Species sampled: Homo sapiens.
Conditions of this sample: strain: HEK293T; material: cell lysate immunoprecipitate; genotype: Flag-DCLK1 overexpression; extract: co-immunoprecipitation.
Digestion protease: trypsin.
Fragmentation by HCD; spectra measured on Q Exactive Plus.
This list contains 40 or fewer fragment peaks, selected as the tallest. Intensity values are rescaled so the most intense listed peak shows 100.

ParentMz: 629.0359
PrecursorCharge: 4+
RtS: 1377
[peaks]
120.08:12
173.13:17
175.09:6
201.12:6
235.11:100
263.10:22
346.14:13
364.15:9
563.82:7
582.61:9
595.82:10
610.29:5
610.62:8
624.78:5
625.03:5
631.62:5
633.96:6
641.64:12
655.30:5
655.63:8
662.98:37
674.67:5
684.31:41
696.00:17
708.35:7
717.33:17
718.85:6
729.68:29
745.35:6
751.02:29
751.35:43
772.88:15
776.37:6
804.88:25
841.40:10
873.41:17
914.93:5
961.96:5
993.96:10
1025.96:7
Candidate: DFTVSAM(ox)HGDMDQKERDVIM(ox)R
P(correct): 95%
Alternatives: DFTVSAM(ox)HGDM(ox)DQKERDVIMR 5%
The site of the modification is ambiguous.
Precursor error: +0.0 ppm
Share of listed intensity explained: 76%
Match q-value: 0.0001
Taxon: Homo sapiens
Residues whose order the peaks leave open: D1-F2, M11-D12, Q13-R21
Explained peaks (first sequence):
- imm. F, 120.08
- internal TV-28, 173.13
- internal TV, 201.12
- a2, 235.11
- b2, 263.10
- b3-18, 346.14
- b3, 364.15
- y9-64(2+), 563.82
- y14(3+), 582.61
- y9(2+), 595.82
- parent-17(4+), 624.78
- parent-17(4+) isotope, 625.03
- y15(3+), 631.62
- y16(3+), 655.30
- y16(3+) isotope, 655.63
- y17(3+), 684.31
- y18(3+), 717.33
- y11(2+), 718.85
- y19(3+), 751.02
- y19(3+) isotope, 751.35
- y13-64(2+), 772.88
- y12(2+), 776.37
- y13(2+), 804.88
- y14-64(2+), 841.40
- y14(2+), 873.41
- y17-64(2+), 993.96
- y17(2+), 1025.96